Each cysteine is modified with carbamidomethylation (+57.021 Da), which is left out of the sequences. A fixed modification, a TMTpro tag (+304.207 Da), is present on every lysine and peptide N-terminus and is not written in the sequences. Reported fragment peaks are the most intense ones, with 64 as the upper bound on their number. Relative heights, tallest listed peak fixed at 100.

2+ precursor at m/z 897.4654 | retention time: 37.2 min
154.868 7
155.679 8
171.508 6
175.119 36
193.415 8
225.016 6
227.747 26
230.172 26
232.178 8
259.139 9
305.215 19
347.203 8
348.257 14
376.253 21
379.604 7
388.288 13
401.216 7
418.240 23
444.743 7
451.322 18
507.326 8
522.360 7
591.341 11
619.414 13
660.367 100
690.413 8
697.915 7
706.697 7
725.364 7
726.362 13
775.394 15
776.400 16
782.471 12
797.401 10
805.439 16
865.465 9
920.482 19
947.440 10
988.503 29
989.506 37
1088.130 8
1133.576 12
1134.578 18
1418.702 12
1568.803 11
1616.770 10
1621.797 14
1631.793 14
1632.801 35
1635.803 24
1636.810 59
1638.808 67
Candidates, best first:
- AGTGVDN(deam)VDLEAATR	fairly confident, 90%
- AGTGVDNVDLEAATR at M+1	doubtful, 5%
The 1 Da shift has two readings: isotope or deamidation.
Chemical formula: C68[13C]7H125N19[15N]2O29 | Theoretical neutral mass: 1792.9128 Da | Share of listed intensity explained: 41% | Bond coverage: 10 of 14 | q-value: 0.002 | Taxon: Homo sapiens
Identified fragments for the leading candidate: y1+ 175.119, y2-NH3+ 259.139, whole tag 305.215, y3+ 347.203, a1+ 348.257, b1+ 376.253, y4-NH3+ 401.216, y4+ 418.240, b4+ 591.341, y6+ 660.367, b5+ 690.413, y7+ 775.394, b6+ 805.439, b7+ 920.482, y9+ 989.506, b9+ 1134.578, y14+ 1418.702

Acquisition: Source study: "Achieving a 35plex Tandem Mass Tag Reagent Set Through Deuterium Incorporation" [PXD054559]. Species: Homo sapiens. Conditions of this sample: material: cells. Proteins were cut into peptides with trypsin. Fragmentation used: HCD.